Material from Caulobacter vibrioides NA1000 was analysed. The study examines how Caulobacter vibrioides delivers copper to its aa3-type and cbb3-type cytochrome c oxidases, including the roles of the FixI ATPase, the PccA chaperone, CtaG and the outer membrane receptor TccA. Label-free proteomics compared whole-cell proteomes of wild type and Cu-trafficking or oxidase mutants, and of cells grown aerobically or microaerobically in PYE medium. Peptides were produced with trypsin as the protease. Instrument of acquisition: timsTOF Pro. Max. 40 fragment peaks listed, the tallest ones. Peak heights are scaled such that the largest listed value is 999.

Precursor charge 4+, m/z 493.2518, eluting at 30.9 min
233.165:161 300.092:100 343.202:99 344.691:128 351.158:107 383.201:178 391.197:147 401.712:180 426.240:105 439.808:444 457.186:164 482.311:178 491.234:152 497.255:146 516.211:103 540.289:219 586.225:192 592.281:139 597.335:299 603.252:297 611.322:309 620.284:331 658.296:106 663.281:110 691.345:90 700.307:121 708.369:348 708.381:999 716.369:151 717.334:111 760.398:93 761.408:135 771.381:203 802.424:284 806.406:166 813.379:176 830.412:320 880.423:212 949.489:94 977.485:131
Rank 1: NGYREPLFLGDPANHAAK - very strong
Chemical formula: C88H132N26O26 | Calculated monoisotopic mass: 1968.9806 Da | Precursor mass error: -1.3 ppm | Explained intensity: 51% | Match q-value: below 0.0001 | Protein: Two-component response regulator (CCNA_02783, A0A0H3CD37) | Protein positions: 169-186 | Protein's organism: Caulobacter vibrioides | Neutral mass: 1968.978 Da | Order not shown by the fragments: N1-R4, G10-D11, H15-K18
Identified fragments: {"y4": 426.240, "y5": 540.289, "y6": 611.322, "y7": 708.381, "y9": 880.423, "y10 2+": 497.255, "b4": 491.234, "b5": 620.284, "b6": 717.334, "b7": 830.412, "b8": 977.485, "y7-NH3": 691.345, "b5-NH3": 603.252, "b6-NH3": 700.307, "b7-NH3": 813.379, "a5": 592.281, "a8": 949.489, "internal-REP": 383.201}